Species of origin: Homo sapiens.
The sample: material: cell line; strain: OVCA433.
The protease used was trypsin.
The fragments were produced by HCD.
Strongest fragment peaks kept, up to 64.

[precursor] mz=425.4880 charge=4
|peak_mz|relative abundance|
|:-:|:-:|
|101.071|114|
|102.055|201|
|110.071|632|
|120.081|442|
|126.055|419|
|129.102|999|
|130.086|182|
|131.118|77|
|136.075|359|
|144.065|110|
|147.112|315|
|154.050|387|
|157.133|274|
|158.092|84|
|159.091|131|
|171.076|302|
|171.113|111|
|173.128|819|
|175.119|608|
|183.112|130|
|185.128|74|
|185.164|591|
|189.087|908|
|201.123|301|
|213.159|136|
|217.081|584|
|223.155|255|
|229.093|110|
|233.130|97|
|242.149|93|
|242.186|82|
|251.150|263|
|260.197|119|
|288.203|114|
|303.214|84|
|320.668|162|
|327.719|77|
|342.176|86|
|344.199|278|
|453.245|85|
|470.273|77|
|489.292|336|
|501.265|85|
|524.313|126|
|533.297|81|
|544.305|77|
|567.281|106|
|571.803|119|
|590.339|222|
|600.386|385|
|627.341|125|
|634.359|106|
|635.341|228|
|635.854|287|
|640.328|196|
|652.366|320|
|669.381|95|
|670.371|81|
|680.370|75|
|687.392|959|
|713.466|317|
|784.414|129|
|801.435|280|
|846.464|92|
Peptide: SEVIKNNLNPTWKR
Confidence: 0.99
Modified residues: none; Chemical formula: C75H123N23O22; Theoretical neutral mass: 1697.9213 Da; Error: +0.9 ppm; Precursor neutral mass: 1697.923 Da; Stretches of unproven order: S1-E2, V3-I4, N6-L8
Ions assigned:
687.392	y5
189.087	a2
175.119	y1
217.081	b2
489.292	y3
635.854	y10++
801.435	y6
344.199	y5++
590.339	y4
102.055	imm E
159.091	imm W
784.414	y6-NH3
627.341	y10-NH3++
571.803	y9++
669.381	y5-H2O
342.176	int(NNL)
158.092	y1-NH3
303.214	y2
670.371	y5-NH3
470.273	int(IKNN)